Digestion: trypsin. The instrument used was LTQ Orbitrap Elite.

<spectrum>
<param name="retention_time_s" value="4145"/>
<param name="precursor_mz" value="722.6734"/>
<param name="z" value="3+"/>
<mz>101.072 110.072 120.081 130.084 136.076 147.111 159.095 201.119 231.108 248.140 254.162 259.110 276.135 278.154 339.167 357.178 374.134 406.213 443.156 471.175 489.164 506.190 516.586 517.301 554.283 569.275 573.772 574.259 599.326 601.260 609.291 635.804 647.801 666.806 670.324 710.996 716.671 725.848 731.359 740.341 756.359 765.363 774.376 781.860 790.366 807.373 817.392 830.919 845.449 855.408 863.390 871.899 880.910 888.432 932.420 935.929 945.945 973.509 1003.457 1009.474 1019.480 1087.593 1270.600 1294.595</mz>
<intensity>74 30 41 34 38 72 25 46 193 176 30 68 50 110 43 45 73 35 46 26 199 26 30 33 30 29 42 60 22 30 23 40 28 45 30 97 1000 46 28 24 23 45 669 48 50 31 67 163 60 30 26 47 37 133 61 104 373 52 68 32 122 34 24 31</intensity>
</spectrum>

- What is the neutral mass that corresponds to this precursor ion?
  2164.998 Da, from (m/z − 1.00728) × 3.

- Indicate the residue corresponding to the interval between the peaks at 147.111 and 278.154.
  Gap of 131.043 observed, consistent with residue mass 131.040 for methionine (M).

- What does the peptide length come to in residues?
  Residue count: 18.

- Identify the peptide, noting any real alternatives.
  1. QFDDIPRPGHADFTYQMK, probability 99%

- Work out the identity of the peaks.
  101.072 a1, 110.072 Imm-H, 120.081 Imm-F, 136.076 Imm-Y, 147.111 y1, 248.140 a2, 254.162 int PR, 259.110 b2-NH3, 276.135 b2, 278.154 y2, 374.134 b3-NH3, 406.213 y3, 489.164 b4-NH3, 506.190 b4, 569.275 y4, 573.772 b10-NH3(2+), 601.260 b5-H2O, 609.291 b11-NH3(2+), 647.801 y11(2+), 666.806 b12-NH3(2+), 670.324 y5, 716.671 precursor-H2O(3+), 725.848 y12(2+), 740.341 b13-NH3(2+), 765.363 y13-H2O(2+), 774.376 y13(2+), 790.366 b14-H2O(2+), 817.392 y6, 830.919 y14(2+), 855.408 b7-NH3, 871.899 b15-H2O(2+), 880.910 b15(2+), 888.432 y15(2+), 932.420 y7, 935.929 b16-H2O(2+), 945.945 y16(2+), 1003.457 y8, 1009.474 b9-NH3, 1019.480 y17(2+), 1294.595 y11

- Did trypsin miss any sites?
  Zero.